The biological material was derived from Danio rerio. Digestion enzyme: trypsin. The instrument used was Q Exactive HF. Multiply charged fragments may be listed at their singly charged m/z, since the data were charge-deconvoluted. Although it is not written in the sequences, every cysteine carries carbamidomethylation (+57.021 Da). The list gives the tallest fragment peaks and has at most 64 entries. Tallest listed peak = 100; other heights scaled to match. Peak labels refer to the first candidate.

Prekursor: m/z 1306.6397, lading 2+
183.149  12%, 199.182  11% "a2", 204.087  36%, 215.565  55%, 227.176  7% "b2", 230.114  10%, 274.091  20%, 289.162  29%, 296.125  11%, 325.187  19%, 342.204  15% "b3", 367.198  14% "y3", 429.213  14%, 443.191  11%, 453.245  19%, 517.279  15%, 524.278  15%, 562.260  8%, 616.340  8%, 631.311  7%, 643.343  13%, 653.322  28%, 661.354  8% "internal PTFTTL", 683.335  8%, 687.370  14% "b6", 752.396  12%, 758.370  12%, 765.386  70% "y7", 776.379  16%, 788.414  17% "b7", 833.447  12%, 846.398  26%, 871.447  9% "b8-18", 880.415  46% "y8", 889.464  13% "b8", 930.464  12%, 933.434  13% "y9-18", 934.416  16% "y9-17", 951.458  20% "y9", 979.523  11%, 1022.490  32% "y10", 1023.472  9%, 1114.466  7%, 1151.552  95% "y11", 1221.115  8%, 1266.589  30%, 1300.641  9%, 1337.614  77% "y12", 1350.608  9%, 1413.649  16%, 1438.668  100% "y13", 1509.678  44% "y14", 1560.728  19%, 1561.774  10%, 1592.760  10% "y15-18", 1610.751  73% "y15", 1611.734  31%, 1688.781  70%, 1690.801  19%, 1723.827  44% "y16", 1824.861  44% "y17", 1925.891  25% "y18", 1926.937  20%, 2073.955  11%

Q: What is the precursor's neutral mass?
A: 2611.265 Da, from (m/z − 1.00728) × 2.

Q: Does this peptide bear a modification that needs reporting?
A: No modifications to list.

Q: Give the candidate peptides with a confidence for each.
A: LIDPTFTTLTATWEAADGNVQGYK (confidence 90%)

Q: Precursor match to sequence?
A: The calculated m/z comes out at 1306.6476, for an error of -6.0 ppm.